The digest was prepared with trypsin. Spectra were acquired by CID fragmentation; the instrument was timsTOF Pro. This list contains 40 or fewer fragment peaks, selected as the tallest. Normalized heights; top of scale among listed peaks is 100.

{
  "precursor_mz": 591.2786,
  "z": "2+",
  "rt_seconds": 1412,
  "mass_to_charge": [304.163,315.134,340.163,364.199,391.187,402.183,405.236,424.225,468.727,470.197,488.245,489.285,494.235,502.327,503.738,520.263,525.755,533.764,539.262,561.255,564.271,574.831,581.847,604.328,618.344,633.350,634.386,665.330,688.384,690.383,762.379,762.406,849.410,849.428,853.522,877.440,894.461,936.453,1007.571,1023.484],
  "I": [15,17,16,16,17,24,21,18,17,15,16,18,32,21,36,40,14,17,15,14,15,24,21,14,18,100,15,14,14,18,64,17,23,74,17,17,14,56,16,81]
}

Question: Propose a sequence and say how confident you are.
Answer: SASSSEIDMVR
Assignment confidence: 0.99

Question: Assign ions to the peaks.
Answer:
mz,ion
633.350,y5
1023.484,y9
762.379,y6
936.453,y8
520.263,y4
503.738,y9-NH3++
849.410,y7
405.236,y3
315.134,b4-H2O
468.727,y8++
539.262,y10-NH3++

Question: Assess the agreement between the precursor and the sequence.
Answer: Calc. m/z 591.2770, error +2.7 ppm.